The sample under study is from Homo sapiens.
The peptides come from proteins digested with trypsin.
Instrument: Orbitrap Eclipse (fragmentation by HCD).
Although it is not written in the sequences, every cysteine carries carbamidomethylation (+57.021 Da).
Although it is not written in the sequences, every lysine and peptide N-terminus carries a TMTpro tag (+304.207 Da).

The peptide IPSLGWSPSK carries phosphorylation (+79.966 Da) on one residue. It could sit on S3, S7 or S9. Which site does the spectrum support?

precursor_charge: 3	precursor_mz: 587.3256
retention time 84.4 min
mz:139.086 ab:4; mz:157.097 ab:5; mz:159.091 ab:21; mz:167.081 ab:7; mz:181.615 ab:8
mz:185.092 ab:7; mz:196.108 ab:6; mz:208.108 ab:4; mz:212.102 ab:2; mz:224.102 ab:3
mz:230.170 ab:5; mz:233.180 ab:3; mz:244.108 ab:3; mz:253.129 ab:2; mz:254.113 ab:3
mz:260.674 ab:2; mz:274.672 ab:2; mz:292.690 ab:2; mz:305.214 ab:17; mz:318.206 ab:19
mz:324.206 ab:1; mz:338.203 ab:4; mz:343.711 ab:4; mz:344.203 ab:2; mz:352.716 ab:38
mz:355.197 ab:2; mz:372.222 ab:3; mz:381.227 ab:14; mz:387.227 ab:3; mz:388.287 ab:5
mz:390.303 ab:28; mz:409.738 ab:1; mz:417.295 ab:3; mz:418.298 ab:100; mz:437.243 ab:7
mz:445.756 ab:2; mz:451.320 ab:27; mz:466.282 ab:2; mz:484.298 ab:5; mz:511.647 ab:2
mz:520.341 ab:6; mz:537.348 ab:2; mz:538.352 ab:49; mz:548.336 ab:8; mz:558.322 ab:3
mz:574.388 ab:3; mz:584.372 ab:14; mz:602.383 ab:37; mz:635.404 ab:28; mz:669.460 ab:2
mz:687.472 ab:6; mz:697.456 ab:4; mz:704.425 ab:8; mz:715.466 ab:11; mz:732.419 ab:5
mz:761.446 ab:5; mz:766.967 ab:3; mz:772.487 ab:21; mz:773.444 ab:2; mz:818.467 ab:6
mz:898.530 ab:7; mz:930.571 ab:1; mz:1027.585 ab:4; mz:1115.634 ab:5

Site: S7. Peptide: IPSLGWS(+79.97)PSK. ion(s): y(3)²⁺ at 318.206, y(2) at 538.352 and y(3) at 635.404 | fits: S7 | does not fit: S9. ion(s): b(3) at 602.383, b(4) at 715.466 and b(5) at 772.487 | fits: S7 | does not fit: S3.

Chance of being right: 99%
Explained peaks: internal PS-CO 157.097, W immonium 159.091, internal PS-H2O 167.081, internal PS 185.092, internal GW 244.108, y(2)-H2O²⁺ 260.674, intact tag 305.214, y(3)²⁺ 318.206, y(4)-H3PO4²⁺ 352.716, internal PSLG 355.197, a(1) 390.303, b(1) 418.298, y(5)-H3PO4²⁺ 445.756, y(1) 451.320, y(2)-H2O 520.341, y(2) 538.352, a(3) 574.388, b(3)-H2O 584.372, b(3) 602.383, y(3) 635.404, a(4) 687.472, b(4)-H2O 697.456, y(4)-H3PO4 704.425, b(4) 715.466, b(5) 772.487, b(7)-H3PO4 1027.585